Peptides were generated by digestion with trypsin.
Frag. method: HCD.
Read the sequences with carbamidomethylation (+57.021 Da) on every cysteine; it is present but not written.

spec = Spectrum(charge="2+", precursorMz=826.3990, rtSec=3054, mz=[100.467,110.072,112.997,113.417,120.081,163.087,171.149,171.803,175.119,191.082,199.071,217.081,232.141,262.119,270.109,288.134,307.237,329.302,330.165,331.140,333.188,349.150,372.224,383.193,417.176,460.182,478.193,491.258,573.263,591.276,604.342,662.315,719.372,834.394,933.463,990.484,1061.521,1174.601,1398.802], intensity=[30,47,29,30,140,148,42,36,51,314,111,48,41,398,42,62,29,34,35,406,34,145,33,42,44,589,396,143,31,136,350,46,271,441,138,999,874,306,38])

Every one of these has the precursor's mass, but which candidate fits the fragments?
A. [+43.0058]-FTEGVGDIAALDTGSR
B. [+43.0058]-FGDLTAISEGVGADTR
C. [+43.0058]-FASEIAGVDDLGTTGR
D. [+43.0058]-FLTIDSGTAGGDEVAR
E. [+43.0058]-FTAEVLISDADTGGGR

(C)
For the b and y ions, the match counts are 5 for A, 2 for B, 17 for C, 2 for D and 5 for E.

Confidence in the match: 0.90
Peak annotations: 175.119 y1+ +R, 232.141 y2+ +G, 333.188 y3+ +T, 491.258 y5+ +GT, 604.342 y6+ +L, 719.372 y7+ +D, 834.394 y8+ +D, 933.463 y9+ +V, 990.484 y10+ +G, 1061.521 y11+ +A, 1174.601 y12+ +I, 191.082 b1+ +[+43.0058]-F, 262.119 b2+ +A, 349.150 b3+ +S, 478.193 b4+ +E, 591.276 b5+ +I, 662.315 b6+ +A, 331.140 b3-H2O+, 460.182 b4-H2O+, 573.263 b5-H2O+, 163.087 a1+, 199.071 int SE-H2O, 217.081 int SE, 330.165 int SEI, 120.081 immonium F